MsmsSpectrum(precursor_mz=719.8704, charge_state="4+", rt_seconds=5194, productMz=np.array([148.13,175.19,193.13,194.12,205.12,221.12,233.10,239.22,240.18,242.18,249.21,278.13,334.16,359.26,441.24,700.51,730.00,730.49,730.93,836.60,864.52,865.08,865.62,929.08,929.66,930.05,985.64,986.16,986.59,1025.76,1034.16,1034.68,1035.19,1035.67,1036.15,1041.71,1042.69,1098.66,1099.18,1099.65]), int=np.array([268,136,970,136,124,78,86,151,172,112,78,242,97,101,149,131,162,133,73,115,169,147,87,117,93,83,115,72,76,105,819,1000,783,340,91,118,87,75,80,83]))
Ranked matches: {"[Carbamidomethyl]-YGYLQKPLEGPDNFRPEDVIEALR": "85%"}
Share of listed intensity explained: 42% | Backbone bonds with an ion: 12 of 23 | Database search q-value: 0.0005 | Precursor neutral mass: 2875.452 Da | Residues the ladder does not order: L4-K6, G10-D12, N13-R15, P16-D18, V19-E21, A22-L23
Labelled peaks: 175.19 = y1, 193.13 = a1, 221.12 = b1, 278.13 = b2, 359.26 = y3, 441.24 = b3, 700.51 = y6, 730.00 = y12^2, 864.52 = y15^2, 929.08 = y16^2, 985.64 = y17^2, 1034.16 = y18^2, 1041.71 = y9, 1042.69 = y9 isotope

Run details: Proteins were subjected to digestion with trypsin. MS2 fragmentation method: HCD. Fragment tolerance: 0.5 m/z.